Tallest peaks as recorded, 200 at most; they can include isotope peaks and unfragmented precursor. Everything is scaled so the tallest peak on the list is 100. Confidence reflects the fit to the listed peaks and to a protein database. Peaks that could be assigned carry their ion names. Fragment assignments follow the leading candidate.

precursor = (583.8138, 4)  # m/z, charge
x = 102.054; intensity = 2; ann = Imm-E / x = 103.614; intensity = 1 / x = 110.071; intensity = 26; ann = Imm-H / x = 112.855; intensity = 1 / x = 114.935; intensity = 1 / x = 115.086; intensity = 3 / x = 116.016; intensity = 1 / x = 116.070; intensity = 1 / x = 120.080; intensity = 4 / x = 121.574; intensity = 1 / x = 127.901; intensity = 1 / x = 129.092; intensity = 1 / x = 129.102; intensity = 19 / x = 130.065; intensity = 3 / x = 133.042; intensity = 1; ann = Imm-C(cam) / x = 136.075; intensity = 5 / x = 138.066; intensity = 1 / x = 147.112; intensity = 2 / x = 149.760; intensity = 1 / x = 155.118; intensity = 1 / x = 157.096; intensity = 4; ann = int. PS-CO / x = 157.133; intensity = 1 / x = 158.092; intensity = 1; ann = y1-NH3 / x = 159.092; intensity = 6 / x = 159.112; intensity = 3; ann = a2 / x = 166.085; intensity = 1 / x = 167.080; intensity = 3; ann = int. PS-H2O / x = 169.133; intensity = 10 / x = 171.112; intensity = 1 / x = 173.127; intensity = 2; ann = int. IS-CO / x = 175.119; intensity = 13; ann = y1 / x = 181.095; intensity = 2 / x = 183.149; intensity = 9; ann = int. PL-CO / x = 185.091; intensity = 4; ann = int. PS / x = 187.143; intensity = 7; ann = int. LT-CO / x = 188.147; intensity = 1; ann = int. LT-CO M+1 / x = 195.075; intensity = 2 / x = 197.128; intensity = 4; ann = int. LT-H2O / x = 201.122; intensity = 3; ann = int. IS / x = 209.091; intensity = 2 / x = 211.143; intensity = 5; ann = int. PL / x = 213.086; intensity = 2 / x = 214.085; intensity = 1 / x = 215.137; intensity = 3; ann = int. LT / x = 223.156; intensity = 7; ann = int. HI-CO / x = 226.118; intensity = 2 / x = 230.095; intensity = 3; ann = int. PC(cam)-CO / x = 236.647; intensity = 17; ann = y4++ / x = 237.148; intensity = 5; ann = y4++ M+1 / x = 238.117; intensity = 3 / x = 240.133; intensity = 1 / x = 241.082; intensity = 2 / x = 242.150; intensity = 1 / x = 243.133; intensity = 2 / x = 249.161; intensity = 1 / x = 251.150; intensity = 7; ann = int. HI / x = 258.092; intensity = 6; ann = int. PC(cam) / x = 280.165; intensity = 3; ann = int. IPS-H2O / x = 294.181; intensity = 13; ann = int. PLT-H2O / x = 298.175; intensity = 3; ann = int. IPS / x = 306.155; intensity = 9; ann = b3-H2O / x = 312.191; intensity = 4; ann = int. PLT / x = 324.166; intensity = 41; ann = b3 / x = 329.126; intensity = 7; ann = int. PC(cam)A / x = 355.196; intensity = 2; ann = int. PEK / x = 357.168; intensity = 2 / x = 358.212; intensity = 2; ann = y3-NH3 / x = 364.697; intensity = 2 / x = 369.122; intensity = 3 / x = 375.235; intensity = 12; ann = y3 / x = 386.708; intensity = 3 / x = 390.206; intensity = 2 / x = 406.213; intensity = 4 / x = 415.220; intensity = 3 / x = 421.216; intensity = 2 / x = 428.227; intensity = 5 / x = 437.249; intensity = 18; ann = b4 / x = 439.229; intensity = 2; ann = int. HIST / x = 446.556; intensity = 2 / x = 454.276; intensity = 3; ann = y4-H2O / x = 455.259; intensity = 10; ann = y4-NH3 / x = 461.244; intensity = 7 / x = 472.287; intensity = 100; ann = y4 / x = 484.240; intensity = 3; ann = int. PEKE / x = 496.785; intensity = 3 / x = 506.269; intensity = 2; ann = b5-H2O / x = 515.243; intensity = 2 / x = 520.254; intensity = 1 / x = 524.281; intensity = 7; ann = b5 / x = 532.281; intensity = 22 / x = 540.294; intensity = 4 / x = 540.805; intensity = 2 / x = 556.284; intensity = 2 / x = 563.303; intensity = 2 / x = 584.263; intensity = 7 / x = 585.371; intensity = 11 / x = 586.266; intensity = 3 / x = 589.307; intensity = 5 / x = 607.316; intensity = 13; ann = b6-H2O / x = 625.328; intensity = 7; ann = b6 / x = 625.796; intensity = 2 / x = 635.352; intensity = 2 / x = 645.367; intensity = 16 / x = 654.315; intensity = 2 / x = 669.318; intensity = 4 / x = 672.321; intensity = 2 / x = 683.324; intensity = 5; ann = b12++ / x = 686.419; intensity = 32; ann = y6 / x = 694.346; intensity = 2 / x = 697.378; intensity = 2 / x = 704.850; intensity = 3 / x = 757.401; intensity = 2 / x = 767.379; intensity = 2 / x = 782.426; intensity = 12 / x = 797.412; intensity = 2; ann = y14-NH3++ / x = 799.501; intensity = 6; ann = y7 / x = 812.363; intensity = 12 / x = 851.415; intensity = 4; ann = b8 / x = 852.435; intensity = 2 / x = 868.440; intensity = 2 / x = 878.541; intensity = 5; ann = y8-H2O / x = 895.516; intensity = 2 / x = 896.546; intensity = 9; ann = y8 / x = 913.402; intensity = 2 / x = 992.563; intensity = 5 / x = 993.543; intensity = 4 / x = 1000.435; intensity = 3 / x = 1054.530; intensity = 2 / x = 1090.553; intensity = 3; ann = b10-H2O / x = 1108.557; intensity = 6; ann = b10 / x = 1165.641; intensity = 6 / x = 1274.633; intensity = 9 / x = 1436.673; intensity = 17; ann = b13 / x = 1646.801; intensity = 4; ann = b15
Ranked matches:
* SVHISTPEKEPC(cam)APLTIPSIR (prob. 99%)
Mods: carbamidomethylation on C12
Chemical formula: C102H170N28O32S
Monoisotopic mass: 2331.2257 Da
Cleavages seen: 13 of 20
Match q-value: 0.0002

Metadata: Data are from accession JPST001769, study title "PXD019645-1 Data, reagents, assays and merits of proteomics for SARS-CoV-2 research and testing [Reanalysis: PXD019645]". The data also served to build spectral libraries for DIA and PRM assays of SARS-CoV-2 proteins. The protein sample was treated with trypsin for digestion. The instrument in this experiment was Orbitrap Fusion Lumos.